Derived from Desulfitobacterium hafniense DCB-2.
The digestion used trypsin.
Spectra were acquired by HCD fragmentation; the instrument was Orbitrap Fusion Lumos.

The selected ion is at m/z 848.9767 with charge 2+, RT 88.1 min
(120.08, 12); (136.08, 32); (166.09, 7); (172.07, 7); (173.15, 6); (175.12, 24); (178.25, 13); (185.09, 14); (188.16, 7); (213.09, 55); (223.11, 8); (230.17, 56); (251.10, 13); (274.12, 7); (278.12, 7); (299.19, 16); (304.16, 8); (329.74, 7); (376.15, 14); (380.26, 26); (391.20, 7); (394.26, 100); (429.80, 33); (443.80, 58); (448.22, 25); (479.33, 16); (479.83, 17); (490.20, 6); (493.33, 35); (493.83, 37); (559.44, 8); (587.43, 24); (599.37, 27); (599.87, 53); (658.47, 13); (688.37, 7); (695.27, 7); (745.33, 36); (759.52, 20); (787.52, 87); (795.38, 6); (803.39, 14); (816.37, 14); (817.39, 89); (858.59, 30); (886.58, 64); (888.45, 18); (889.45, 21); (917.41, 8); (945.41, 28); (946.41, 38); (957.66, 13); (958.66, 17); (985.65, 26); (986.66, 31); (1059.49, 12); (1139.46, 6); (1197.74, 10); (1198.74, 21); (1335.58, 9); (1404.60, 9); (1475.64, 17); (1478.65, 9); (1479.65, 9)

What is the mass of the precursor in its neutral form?
1695.939 Da; that is (m/z − 1.00728) times 2.

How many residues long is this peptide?
Peptide length = 11 residues.

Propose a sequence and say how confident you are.
1. (+229.16)-K(+229.16)AEVVPDYNGF - very high

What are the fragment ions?
imm. F (120.08), imm. Y (136.08), y1 (166.09), y2 (223.11), tag ion (230.17), internal-PDY (376.15), internal-PDYN (490.20), b5++ (493.33), b5++ 13C (493.83), a1 (559.44), b1 (587.43), b7++ (599.37), b2 (658.47), y6-NH3 (695.27), a3 (759.52), b3 (787.52), a4 (858.59), b4 (886.58), a5 (957.66), b5 (985.65), b5 13C (986.66), b7 (1197.74)

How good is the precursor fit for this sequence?
Theoretical m/z = 848.9692, thus error = +8.9 ppm.